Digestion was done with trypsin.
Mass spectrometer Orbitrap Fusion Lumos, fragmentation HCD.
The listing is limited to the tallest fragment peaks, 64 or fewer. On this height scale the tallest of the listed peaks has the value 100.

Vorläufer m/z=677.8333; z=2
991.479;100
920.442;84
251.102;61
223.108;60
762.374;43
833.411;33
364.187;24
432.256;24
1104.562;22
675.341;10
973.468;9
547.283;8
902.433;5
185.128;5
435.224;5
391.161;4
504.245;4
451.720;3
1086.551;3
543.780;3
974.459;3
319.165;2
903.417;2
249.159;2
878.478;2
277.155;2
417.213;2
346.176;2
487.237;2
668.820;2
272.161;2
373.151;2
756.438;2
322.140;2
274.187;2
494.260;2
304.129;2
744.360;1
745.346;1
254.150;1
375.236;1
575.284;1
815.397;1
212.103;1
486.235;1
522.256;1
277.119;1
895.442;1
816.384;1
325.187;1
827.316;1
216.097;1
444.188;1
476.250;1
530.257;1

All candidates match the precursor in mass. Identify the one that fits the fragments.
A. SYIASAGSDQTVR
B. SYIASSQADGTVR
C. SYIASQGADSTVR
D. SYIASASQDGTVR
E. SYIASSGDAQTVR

Result: D, SYIASASQDGTVR.

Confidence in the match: very high, 99%
Fragment matches: y2 (274.187), y3 (375.236), y4 (432.256), y5 (547.283), y6 (675.341), y7 (762.374), y8 (833.411), y8++ (417.213), y9 (920.442), y10 (991.479), y11 (1104.562), b2 (251.102), b3 (364.187), b4 (435.224), b5 (522.256), y5-NH3 (530.257), y7-H2O (744.360), y7-NH3 (745.346), y8-H2O (815.397), y8-NH3 (816.384), y9-H2O (902.433), y9-NH3 (903.417), y9-H2O++ (451.720), y10-H2O (973.468), y10-NH3 (974.459), y10-H2O++ (487.237), y11-H2O (1086.551), y11-H2O++ (543.780), b3-H2O (346.176), b5-H2O (504.245), b6-H2O (575.284), a2 (223.108), a5 (494.260), internal-IA (185.128), internal-SQ (216.097), internal-YI-CO (249.159), internal-IAS-H2O (254.150), internal-IAS (272.161), internal-YI (277.155)